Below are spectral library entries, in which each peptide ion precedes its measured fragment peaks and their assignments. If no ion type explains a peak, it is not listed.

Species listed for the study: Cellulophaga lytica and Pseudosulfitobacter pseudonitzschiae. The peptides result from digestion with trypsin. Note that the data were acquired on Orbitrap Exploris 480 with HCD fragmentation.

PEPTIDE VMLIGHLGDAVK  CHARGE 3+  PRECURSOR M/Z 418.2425
104.053	17	M immonium
110.071	8	H immonium
129.102	16	y1-H2O
130.086	20	y1-NH3
143.117	2	int. IG-CO
147.113	36	y1
167.093	6	int. GH-CO
171.114	2	int. IG
195.088	14	int. GH
199.181	41	int. LI-CO
203.121	96	a2
217.137	39	int. ML-CO
227.174	7	int. LI
231.117	24	b2
244.092	2	int. GDA
245.132	24	int. ML
246.182	5	y2
284.195	2	int. LIG
286.138	2	int. LGD
308.172	16	int. IGH
317.219	14	y3
343.163	2	int. GDAV
357.177	3	int. LGDA
370.209	29	y7²⁺
398.719	56	y8²⁺
421.259	11	int. LIGH
455.262	57	y9²⁺
489.266	31	y5
511.804	51	y10²⁺
577.324	23	y11²⁺
602.352	37	y6
739.408	16	y7
796.431	100	y8
891.503	2	y9-H2O
909.512	29	y9
1007.543	5	b10
1022.608	3	y10
Chance of being right: 0.99

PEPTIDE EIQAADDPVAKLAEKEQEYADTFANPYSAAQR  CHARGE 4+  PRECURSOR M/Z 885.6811
101.071	13	Q immonium
120.081	40	F immonium
136.076	9	Y immonium
175.119	5	y1
197.129	10	int. PV
200.103	3	int. QA
200.140	3	int. AK
215.139	26	a2
225.124	7	b2-H2O
233.129	7	int. PY-CO
242.150	3	int. IQ
243.134	7	b2
261.123	4	int. PY
303.177	3	y2
353.182	24	b3-H2O
371.193	12	b3
374.214	8	y3
387.698	3	y7-H2O²⁺
396.704	42	y7²⁺
424.220	14	b4-H2O
442.227	6	b4
445.257	9	y4
453.726	8	y8²⁺
495.257	7	b5-H2O
513.268	4	b5
532.286	31	y5
695.346	21	y6
743.316	4	b7
792.400	100	y7
846.416	4	b16-NH3²⁺
889.421	3	y8-NH3
906.445	34	y8
960.457	4	y9-NH3
974.486	3	b18-H2O²⁺
974.984	5	b18-NH3²⁺
977.481	21	y9
1010.490	4	b10
1124.550	7	y10
1149.546	8	b21-NH3²⁺
1158.057	7	b21²⁺
1199.580	9	b22-H2O²⁺
1200.067	11	b22-NH3²⁺
1208.587	6	b22²⁺
1225.605	3	y11
1317.640	3	b24²⁺
1374.660	4	b25²⁺
1375.158	8	b25²⁺ 13C
Chance of being right: 0.99

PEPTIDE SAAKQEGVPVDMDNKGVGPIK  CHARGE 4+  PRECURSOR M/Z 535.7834
101.071	7	Q immonium
102.055	3	E immonium
129.102	33	y1-H2O
130.086	8	y1-NH3
131.081	18	a2
147.113	17	y1
159.077	17	b2
169.134	40	int. VP-CO
197.129	16	int. VP
200.140	4	int. AK
312.156	17	int. PVD
315.130	5	int. QEG
328.160	3	b7-NH3²⁺
336.670	8	b7²⁺
357.251	4	y3
406.753	13	y8²⁺
414.199	5	int. QEGV
414.272	18	y4
443.223	5	int. KQEG
457.243	49	y13³⁺
464.267	3	y9²⁺
468.256	5	b5-H2O
486.267	5	b5
513.338	4	y5
529.787	10	y10²⁺
558.222	13	int. PVDMD
570.364	29	y6
578.790	3	y11-NH3²⁺
587.299	41	y11²⁺
628.323	4	y12-NH3²⁺
636.835	24	y12²⁺
654.318	19	b7-H2O
672.332	62	b7
676.358	3	y13-H2O²⁺
676.854	4	y13-NH3²⁺
685.362	100	y13²⁺
698.457	4	y7
753.394	4	b8-H2O
754.379	5	b8-NH3
812.499	8	y8
927.529	13	y9
1058.559	7	y10
1173.595	24	y11
1272.664	4	y12
Chance of being right: 0.99

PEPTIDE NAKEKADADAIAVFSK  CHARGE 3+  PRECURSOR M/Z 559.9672
120.081	24	F immonium
129.102	69	y1-H2O
130.086	15	y1-NH3
143.118	5	int. AV-CO
147.113	29	y1
157.133	8	int. AI-CO
158.092	32	a2
159.076	8	int. AD-CO
171.112	5	int. AV
185.128	6	int. AI
186.088	17	b2
187.071	11	int. AD
200.139	8	int. AK
216.136	10	y2-H2O
234.145	35	y2
315.166	6	int. KAD
370.684	7	b7-NH3²⁺
379.195	14	b7²⁺
381.214	45	y3
414.712	8	b8²⁺
443.223	8	b4
463.220	7	b9-H2O²⁺
463.716	11	b9-NH3²⁺
472.227	19	b9²⁺
480.283	24	y4
498.741	5	b10-H2O²⁺
499.234	11	b10-NH3²⁺
507.745	26	b10²⁺
551.319	100	y5
553.961	6	prec-H2O³⁺
554.293	24	y11²⁺
564.286	10	b11²⁺
599.806	16	b12²⁺
618.333	7	y12²⁺
618.835	7	y12²⁺ 13C
642.355	9	b6
649.336	6	b13²⁺
664.403	46	y6
682.851	8	y13²⁺
735.440	27	y7
746.904	33	y14²⁺
757.386	8	b7
782.421	14	y15²⁺
828.427	9	b8
850.466	26	y8
921.508	12	y9
943.451	6	b9
997.455	5	b10-NH3
1014.488	18	b10
1036.522	8	y10
1107.563	6	y11
Chance of being right: 0.99